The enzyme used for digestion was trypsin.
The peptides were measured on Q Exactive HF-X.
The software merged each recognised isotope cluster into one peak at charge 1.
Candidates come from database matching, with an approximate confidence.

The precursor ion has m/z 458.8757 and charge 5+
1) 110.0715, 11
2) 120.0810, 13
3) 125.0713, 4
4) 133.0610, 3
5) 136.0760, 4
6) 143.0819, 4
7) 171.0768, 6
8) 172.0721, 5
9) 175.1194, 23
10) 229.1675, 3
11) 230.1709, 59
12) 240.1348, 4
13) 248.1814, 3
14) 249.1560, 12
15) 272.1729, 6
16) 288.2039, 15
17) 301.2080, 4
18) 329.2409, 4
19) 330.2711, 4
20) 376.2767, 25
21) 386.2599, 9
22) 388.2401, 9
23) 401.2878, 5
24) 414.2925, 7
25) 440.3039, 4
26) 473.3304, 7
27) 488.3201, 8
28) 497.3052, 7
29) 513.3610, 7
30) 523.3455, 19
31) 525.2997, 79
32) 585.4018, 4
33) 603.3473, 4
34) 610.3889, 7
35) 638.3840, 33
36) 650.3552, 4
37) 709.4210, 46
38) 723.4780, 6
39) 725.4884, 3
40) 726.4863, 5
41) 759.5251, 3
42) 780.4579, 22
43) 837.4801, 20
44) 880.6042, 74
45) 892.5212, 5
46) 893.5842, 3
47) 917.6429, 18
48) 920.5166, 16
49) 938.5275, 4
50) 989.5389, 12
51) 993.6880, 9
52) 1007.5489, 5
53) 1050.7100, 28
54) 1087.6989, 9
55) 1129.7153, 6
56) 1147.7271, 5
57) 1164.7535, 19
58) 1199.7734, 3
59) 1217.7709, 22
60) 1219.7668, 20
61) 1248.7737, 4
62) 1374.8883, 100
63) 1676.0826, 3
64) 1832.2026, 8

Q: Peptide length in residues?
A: It has 16 residues.

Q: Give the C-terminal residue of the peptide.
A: K = lysine.

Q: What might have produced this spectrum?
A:
1) [+229.1629]-TGHIAAGTSTNGIK[+229.1629]FK[+229.1629]: 99%

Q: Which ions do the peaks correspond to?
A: 525.2997 is b3, 880.6042 is y3, 230.1709 is cleaved tag, 709.4210 is b5, 638.3840 is b4, 1050.7100 is y5, 376.2767 is y1, 780.4579 is b6, 837.4801 is b7, 1164.7535 is y6, 523.3455 is y2, 920.5166 is b8-H2O, 120.0810 is imm. F, 110.0715 is imm. H, 993.6880 is y4, 388.2401 is b2, 497.3052 is a3, 610.3889 is a4, 1147.7271 is y6-NH3, 1007.5489 is b9-H2O, 172.0721 is int NG, 1248.7737 is y7-NH3, 938.5275 is b8, 143.0819 is int AA